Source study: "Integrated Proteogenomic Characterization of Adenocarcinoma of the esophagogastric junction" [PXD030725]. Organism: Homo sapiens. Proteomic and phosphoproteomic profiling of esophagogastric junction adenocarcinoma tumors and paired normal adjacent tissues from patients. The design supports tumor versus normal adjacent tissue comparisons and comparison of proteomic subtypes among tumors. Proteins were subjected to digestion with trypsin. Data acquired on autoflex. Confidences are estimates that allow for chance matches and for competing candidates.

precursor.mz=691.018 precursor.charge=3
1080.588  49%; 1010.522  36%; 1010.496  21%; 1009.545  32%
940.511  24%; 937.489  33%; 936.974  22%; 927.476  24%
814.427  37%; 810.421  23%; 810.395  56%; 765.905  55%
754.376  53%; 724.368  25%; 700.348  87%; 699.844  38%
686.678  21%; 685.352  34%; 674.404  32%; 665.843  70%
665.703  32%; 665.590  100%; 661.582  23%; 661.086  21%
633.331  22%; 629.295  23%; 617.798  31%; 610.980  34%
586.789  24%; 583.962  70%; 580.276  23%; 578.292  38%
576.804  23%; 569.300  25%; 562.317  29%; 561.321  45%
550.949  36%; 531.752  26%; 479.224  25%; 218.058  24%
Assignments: 561.321 y4; 674.404 y5; 1009.545 y8; 1080.588 y9; 531.752 b9^2; 617.798 b11^2; 927.476 y15-H2O^2; 685.352 precursor-NH3^3
Peptide call: AQHELHFQAATYLC(+57.02)LLR
Match confidence: high
Modified residues: carbamidomethylation on C14 | Formula: C93H143N27O25S | Monoisotopic mass: 2070.0469 Da | Matched intensity: 19% | Observed mass: 2070.032 Da